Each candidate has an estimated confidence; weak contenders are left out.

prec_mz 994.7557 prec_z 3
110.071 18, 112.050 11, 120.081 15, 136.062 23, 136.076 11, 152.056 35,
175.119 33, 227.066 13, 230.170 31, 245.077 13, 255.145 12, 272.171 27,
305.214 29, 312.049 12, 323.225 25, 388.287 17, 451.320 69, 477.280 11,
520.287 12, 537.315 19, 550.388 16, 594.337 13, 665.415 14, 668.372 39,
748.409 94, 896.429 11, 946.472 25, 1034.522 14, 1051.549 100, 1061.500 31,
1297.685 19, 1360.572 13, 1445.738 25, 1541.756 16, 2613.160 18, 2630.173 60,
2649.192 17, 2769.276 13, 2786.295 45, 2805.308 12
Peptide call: (+304.21)-QRPSYDVFEDS(+79.97)DDS(+79.97)EPGGPPAPR
P(correct): 90%
Mods: a TMTpro tag on the N-terminus, phosphorylation on S11 and phosphorylation on S14
Chemical formula: C115[13C]7H183N31[15N]2O50P2
Theoretical neutral mass: 2981.2442 Da
Precursor error: +0.3 ppm
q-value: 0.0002
Peak labels: 120.081 Imm-F, 136.076 Imm-Y, 175.119 y1, 227.066 internal ED-H2O, 245.077 internal ED, 255.145 y2-NH3, 272.171 y2, 305.214 intact tag, 520.287 y5-NH3, 537.315 y5, 594.337 y6, 748.409 y8, 946.472 y10-H3PO4, 1034.522 b6-NH3, 1051.549 b6, 1061.500 y11-H3PO4, 1297.685 b8, 1541.756 b10

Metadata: The sample was prepared from Mus musculus. Sample conditions: material: chondrocytes; extract: phosphopeptide enriched (Fe-NTA); fraction: 06. Enzymatic digestion was performed using trypsin. Data were collected on Orbitrap Fusion Lumos.